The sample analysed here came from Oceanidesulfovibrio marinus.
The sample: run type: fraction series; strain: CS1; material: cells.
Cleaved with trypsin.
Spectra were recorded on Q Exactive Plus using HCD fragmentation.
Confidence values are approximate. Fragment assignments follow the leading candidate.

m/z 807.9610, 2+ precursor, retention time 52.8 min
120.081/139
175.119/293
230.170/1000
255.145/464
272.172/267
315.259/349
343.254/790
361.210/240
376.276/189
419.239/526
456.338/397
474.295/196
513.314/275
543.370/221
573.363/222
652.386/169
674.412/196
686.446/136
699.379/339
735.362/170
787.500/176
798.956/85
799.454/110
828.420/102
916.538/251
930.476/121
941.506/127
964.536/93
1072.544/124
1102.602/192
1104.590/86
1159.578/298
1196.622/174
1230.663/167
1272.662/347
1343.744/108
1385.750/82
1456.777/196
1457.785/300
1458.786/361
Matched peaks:
mz,ion
175.119,y1
230.170,intact tag
255.145,y2-NH3
272.172,y2
315.259,a1
343.254,b1
456.338,b2
513.314,y4
543.370,b3
674.412,b4
699.379,y6
787.500,b5
798.956,parent-H2O++
799.454,parent-H2O++ 13C
828.420,y7
916.538,b6
941.506,y8
1072.544,y9
1102.602,b8
1159.578,y10
1230.663,b9
1272.662,y11
1343.744,b10
Plausible peptides:
* (tmt)-LLSMLEGEQLPR: confident
PTMs: a TMT 6/10/11-plex tag on the N-terminus
Calculated monoisotopic mass: 1613.9014 Da
Share of listed intensity explained: 66%
Protein: Hydrogenase expression/formation protein HypE (hypE, A0ABX6NI24)
Location: 329-340
Measured neutral mass: 1613.907 Da